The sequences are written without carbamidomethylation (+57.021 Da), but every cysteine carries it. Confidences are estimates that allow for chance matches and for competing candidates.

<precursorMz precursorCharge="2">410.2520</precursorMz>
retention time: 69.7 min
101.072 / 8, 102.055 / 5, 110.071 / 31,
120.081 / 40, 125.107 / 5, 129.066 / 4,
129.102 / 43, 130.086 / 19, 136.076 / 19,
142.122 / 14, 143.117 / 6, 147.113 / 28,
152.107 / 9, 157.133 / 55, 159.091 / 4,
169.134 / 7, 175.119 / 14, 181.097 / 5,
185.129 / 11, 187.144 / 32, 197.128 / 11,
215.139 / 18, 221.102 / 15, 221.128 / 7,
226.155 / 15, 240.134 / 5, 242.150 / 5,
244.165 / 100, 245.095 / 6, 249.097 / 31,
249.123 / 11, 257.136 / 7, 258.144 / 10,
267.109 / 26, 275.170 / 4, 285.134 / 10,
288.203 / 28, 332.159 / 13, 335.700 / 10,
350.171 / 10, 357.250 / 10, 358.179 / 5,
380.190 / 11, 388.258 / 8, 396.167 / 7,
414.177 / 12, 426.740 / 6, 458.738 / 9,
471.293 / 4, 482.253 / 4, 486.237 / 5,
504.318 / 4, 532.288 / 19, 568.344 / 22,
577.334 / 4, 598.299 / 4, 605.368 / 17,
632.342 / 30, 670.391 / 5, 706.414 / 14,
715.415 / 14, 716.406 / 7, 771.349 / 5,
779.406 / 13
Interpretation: LTTFIPK
ID confidence: high, 99%
Modifications: none; Theoretical neutral mass: 818.4902 Da; Mass error: -0.9 ppm; Cleavages seen: 6 of 6; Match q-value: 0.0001; Neutral mass: 818.489 Da
Assignments: {"120.081": "imm. F", "129.102": "y1-H2O", "130.086": "y1-NH3", "147.113": "y1", "187.144": "a2", "197.128": "b2-H2O", "215.139": "b2", "226.155": "y2-H2O", "244.165": "y2", "332.159": "internal TTF-H2O", "350.171": "internal TTF", "357.250": "y3", "504.318": "y4", "605.368": "y5", "706.414": "y6"}
Probably co-isolated: ALEHFPM[Oxidation]LQK [z=3] - b2 185.129, y2 275.170, y3 388.258, b5 598.299, y5 632.342, y6 779.406

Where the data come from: Material from Mus musculus was analysed. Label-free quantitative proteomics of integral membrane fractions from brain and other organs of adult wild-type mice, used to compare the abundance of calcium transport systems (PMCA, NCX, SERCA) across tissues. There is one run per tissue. Peptides were produced with trypsin as the protease.